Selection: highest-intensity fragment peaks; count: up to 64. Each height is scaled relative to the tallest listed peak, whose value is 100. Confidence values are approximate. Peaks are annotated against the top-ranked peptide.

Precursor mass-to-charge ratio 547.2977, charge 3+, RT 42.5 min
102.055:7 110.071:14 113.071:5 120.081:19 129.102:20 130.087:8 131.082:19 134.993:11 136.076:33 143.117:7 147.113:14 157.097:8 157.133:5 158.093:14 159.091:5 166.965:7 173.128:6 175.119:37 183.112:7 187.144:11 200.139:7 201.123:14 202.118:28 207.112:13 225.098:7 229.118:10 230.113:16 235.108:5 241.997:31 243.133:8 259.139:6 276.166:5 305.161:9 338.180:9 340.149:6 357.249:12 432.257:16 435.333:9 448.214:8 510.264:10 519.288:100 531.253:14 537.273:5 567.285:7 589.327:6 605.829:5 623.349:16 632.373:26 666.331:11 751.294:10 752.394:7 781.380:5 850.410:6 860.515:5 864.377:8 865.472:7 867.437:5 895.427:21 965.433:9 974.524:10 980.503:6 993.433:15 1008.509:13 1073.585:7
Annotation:
imm(H) 110.071
internal GV-CO 129.102
a1 131.082
internal GV 157.097
y1-NH3 158.093
internal LS-CO 173.128
y1 175.119
internal LS-H2O 183.112
internal LS 201.123
a2 202.118
internal SH 225.098
b2 230.113
y2-NH3 259.139
y2 276.166
internal LSH 338.180
y4 432.257
b8++ 448.214
y5 519.288
b5 567.285
y11++ 605.829
y6 632.373
b7 781.380
b8 895.427
y9 974.524
b9 1008.509
y10 1073.585
First choice: [Carbamidomethyl]-TALSHVDNLISGVTR 0.60
Neutral mass: 1638.871 Da

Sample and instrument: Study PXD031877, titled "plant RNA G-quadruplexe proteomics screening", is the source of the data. The sample was sourced from Arabidopsis thaliana. Conditions of this sample: material: 7-day-old seedling lysate. Digestion protease: trypsin. The peptides were measured on Q Exactive HF-X.